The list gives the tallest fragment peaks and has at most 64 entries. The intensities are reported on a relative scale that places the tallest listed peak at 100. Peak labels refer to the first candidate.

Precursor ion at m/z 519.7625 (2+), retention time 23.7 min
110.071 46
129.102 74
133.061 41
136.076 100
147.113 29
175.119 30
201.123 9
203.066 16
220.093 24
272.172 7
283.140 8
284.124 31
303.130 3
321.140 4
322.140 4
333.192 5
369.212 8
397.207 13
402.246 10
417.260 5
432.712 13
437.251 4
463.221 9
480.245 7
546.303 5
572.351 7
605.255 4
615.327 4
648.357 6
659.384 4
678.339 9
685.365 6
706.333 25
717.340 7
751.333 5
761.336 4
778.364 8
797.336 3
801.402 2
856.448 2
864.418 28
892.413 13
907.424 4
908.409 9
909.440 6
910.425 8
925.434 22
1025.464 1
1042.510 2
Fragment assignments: {"y1": 147.113, "y2": 333.192, "y5": 778.364, "y6": 925.434, "y6++": 463.221, "b3": 417.260, "b4": 546.303, "b5": 706.333, "b6": 892.413, "y1-H2O": 129.102, "y5-NH3": 761.336, "y6-H2O": 907.424, "y6-NH3": 908.409, "a5": 678.339, "a6": 864.418}
First choice: IFREC[Carbamidomethyl]WK (99%)
Modified residues: carbamidomethylation on C5; Molecular formula: C48H71N13O11S; Monoisotopic mass: 1037.5117 Da; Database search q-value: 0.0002; Observed mass: 1037.510 Da; Order taken from the database: none

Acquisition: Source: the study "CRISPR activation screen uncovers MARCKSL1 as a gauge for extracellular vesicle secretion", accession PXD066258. This one is from Homo sapiens. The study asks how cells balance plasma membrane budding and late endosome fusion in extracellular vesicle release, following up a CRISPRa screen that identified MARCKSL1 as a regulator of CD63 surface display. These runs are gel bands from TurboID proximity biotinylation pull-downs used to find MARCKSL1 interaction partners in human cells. Cleavage enzyme: trypsin. Fragmentation type: HCD.